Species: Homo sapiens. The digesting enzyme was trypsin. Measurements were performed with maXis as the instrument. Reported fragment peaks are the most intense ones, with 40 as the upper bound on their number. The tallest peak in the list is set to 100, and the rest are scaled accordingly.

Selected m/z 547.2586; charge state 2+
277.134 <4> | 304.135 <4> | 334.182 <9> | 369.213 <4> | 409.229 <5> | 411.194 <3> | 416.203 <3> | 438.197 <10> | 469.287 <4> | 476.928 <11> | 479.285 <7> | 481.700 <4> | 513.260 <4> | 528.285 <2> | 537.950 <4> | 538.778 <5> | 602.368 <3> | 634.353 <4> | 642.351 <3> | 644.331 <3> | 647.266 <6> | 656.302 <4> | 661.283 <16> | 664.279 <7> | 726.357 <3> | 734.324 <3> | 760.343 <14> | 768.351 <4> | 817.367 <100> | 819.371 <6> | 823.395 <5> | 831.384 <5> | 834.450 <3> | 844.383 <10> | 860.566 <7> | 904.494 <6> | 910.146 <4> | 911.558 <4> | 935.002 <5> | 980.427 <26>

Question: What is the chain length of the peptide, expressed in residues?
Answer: 8 residues.

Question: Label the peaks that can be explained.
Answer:
817.37 → y6
980.43 → y7
661.28 → y4
760.34 → y5
334.18 → b3

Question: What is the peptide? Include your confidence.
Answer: LYGVYC[+57.0215]YR (0.99)

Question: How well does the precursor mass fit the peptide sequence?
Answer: From the calculated m/z, 547.2604, an error of -3.3 ppm follows.